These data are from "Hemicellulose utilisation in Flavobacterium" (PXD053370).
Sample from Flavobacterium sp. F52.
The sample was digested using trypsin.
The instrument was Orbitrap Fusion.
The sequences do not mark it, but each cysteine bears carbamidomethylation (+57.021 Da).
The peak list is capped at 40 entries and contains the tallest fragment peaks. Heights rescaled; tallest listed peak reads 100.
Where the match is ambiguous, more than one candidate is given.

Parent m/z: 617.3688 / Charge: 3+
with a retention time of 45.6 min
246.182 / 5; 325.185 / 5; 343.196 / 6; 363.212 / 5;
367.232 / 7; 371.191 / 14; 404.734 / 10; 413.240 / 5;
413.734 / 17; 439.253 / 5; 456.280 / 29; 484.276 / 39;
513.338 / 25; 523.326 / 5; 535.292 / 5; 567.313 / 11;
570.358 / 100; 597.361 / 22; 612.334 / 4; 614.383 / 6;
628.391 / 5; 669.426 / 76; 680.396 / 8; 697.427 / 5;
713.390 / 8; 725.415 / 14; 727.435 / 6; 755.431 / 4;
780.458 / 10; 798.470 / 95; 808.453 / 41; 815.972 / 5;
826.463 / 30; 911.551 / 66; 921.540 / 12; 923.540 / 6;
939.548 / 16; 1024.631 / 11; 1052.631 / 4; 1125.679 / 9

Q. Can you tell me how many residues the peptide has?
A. The peptide has 18 residues.

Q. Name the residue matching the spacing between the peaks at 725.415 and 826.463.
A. Delta = 101.048; match: threonine (T) (residue mass 101.048).

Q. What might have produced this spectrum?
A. IAEGILQTLIEVGPGIVK
How sure: 99%

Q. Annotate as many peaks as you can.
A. {"246.182": "y2", "513.338": "y5", "570.358": "y6", "669.426": "y7", "798.470": "y8", "911.551": "y9", "456.280": "y9++", "1024.631": "y10", "1125.679": "y11", "371.191": "b4", "484.276": "b5", "597.361": "b6", "725.415": "b7", "826.463": "b8", "939.548": "b9", "1052.631": "b10", "780.458": "y8-H2O", "808.453": "b8-H2O", "921.540": "b9-H2O", "343.196": "a4", "325.185": "int(GPGI)", "367.232": "int(PGIV)", "413.240": "int(EGIL)"}

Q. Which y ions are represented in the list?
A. y2, y5, y6, y7, y8, y9, y10 and y11.